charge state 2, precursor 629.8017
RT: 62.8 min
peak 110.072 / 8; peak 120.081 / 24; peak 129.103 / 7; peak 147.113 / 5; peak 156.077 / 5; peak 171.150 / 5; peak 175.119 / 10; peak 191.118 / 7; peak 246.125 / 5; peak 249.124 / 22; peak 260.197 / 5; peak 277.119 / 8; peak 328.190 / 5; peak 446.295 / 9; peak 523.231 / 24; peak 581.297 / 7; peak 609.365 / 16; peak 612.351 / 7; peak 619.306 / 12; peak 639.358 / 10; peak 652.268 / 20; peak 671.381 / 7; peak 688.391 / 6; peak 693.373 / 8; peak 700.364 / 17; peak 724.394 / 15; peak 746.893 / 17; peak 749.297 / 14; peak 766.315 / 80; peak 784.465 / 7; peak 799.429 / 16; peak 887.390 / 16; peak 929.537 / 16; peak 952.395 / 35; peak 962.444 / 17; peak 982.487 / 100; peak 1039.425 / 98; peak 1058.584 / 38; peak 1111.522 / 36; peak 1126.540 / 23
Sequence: FEGSNDYSVLK
How sure: 0.99
Chemical formula: C56H83N13O20
Backbone bonds with an ion: 7 of 10
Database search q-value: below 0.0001
Measured neutral mass: 1257.589 Da
Order not fixed by the main ion series: G3-N5, S8-V9
Peak annotations:
| m/z | ion |
|---|---|
| 147.113 | y1 |
| 260.197 | y2 |
| 446.295 | y4 |
| 609.365 | y5 |
| 724.394 | y6 |
| 982.487 | y9 |
| 1111.522 | y10 |
| 277.119 | b2 |
| 129.103 | y1-H2O |
| 249.124 | a2 |
| 120.081 | F immonium |

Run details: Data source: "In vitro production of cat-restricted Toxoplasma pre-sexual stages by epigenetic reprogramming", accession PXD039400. Species in the dataset: Homo sapiens and Toxoplasma gondii RH. Digestion: trypsin. Spectra were acquired on Q Exactive HF.